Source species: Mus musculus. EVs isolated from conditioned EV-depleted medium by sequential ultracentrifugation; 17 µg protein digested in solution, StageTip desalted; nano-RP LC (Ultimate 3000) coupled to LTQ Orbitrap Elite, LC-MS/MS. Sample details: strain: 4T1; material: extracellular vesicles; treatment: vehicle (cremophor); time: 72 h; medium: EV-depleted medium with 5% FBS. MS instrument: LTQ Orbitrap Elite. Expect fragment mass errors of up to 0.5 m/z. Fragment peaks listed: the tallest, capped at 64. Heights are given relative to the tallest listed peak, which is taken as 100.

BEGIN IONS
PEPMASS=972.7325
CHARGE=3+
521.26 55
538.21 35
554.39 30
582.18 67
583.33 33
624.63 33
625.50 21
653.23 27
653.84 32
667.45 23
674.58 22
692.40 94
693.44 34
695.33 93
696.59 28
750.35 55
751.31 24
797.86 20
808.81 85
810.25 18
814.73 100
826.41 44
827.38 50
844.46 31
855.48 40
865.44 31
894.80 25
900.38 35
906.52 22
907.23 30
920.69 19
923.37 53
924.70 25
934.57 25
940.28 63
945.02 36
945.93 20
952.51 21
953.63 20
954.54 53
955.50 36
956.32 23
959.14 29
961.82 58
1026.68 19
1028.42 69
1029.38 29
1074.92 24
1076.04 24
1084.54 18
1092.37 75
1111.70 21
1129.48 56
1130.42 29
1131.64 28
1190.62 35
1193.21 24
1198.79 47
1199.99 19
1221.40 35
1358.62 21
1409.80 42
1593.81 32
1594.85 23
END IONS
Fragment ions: -
Peptide: no confident match
Observed mass: 2915.176 Da